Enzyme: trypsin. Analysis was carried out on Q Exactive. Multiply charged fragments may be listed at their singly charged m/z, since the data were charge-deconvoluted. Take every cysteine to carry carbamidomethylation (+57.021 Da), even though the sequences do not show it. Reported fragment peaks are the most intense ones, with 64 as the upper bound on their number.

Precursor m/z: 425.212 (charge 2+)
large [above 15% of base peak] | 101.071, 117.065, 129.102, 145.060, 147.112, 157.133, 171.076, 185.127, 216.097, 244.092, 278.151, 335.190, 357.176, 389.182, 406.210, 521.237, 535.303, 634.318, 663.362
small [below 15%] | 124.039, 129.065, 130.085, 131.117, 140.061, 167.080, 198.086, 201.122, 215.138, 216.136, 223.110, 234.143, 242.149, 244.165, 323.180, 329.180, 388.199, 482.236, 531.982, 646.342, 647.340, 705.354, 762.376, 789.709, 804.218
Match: SGALDQMK
Probability correct: 99%
Formula: C34H60N10O13S | Backbone bonds with an ion: 7 of 7 | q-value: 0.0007 | Precursor neutral mass: 848.409 Da | Cleavage: one end was not made by the enzyme | Order not fixed by the main ion series: none
Fragment matches: imm. Q 101.07, a2 117.07, internal-GA 129.07, y1-H2O 129.10, y1-NH3 130.09, b2 145.06, y1 147.11, internal-AL-CO 157.13, internal-AL 185.13, b3-H2O 198.09, b3 216.10, internal-GAL 242.15, internal-DQ 244.09, y2 278.15, b4 329.18, internal-LDQ 357.18, y3-H2O 388.20, y3-NH3 389.18, y3 406.21, y4 521.24, y5 634.32, y6 705.35, y7 762.38